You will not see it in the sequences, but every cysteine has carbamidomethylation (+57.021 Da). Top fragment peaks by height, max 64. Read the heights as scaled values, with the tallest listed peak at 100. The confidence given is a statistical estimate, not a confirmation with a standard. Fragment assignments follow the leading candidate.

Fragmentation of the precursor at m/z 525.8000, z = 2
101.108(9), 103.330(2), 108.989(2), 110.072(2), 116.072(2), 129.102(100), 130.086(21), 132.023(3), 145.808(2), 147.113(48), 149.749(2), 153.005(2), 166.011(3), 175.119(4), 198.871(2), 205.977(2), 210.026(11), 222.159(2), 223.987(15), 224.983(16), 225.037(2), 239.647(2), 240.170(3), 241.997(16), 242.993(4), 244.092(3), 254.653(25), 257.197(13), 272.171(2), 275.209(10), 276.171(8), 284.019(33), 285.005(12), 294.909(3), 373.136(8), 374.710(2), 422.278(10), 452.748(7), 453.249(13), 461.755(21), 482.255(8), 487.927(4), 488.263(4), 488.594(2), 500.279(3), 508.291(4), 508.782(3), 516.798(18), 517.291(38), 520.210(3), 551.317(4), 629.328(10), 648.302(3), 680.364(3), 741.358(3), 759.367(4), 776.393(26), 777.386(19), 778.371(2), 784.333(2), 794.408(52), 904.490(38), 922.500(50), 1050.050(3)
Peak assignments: y1 +K (147.113); y2 +K (275.209); y3 +F (422.278); y4 +E (551.317); y5 +E (680.364); y6 +N (794.408); y7 +K (922.500); y7++ (461.755); b2 +KK (257.197); b4 +NE (500.279); b5 +E (629.328); b6 +F (776.393); b7 +K (904.490); b7++ (452.748); y1-H2O (129.102); y1-NH3 (130.086); y6-NH3 (777.386); b2-NH3 (240.170); b6-NH3 (759.367); a1 (101.108); precursor-H2O++ (516.798); precursor-NH3++ (517.291); internal NE (244.092); internal FK (276.171); internal NEE (373.136)
Putative peptide: KKNEEFKK [99%]
Mods: none | Molecular formula: C47H79N13O14 | Calculated monoisotopic mass: 1049.5869 Da | Share of listed intensity explained: 70% | From protein: Targeting protein for Xklp2 (TPX2, Q9ULW0) | Position in protein: 230-237 | Taxon: Homo sapiens

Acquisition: Taxon: Homo sapiens. Sample conditions: strain: HCC1937; material: cells; extract: HLA class I bound peptides (immunoprecipitation); method: Q Exactive. Fragmentation type: HCD.